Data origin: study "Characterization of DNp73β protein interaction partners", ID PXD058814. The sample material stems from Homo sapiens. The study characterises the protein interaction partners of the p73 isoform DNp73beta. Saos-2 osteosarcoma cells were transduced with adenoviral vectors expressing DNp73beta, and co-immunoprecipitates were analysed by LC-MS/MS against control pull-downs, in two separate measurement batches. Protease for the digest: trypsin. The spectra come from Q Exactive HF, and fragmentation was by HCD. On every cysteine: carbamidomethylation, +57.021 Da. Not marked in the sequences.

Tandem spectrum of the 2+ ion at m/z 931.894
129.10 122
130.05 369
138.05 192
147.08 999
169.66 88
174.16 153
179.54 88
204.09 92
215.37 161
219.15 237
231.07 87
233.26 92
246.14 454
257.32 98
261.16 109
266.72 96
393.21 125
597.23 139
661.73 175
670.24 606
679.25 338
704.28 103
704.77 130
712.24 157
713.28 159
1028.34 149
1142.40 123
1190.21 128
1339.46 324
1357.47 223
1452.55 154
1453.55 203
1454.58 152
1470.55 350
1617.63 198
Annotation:
147.08 → y1
246.14 → y2
393.21 → y3
597.23 → b5
712.24 → b6
1028.34 → b9
1142.40 → b10
1357.47 → b12
679.25 → b12++
1470.55 → b13
1617.63 → b14
130.05 → y1-NH3
1339.46 → b12-H2O
670.24 → b12-H2O++
1452.55 → b13-H2O
1453.55 → b13-NH3
261.16 → IF internal
Match: HDSEQDNSDNNTIFVQ (99%)
Modified residues: none | Calculated monoisotopic mass: 1861.7715 Da | Share of listed intensity explained: 68% | Backbone bonds with an ion: 8 of 15 | Protein: RNA-binding protein FUS (FUS, P35637) | Taxon: Homo sapiens | Observed mass: 1861.773 Da | Residues the ladder does not order: H1-Q5, N7-D9, N11-T12